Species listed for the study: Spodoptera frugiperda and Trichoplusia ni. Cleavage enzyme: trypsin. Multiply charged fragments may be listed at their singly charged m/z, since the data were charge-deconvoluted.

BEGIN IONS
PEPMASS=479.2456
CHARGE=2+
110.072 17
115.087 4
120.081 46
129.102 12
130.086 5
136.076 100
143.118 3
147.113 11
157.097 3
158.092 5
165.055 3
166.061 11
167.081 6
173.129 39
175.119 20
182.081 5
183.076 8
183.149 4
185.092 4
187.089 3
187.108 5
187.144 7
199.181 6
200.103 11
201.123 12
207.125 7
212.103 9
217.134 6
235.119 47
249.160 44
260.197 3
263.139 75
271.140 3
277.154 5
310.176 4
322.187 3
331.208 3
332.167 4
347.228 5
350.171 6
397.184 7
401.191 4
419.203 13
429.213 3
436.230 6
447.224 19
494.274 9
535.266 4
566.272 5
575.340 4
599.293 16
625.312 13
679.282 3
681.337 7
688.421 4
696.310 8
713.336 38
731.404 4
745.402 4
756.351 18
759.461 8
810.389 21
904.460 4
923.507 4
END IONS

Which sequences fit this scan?
LYPHPSPF
How sure: fairly high
Alternatives: none in contention

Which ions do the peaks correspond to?
110.072 imm H, 120.081 imm F, 136.076 imm Y, 157.097 internal-PS-CO, 167.081 internal-PS-H2O, 185.092 internal-PS, 207.125 internal-PH-CO, 235.119 internal-PH, 249.160 a2, 263.139 y2, 277.154 b2, 332.167 y6-H2O^2+, 350.171 y3, 419.203 internal-PHPS, 429.213 y4-H2O, 447.224 y4, 566.272 y5-H2O, 681.337 y6

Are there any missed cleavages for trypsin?
The peptide contains none.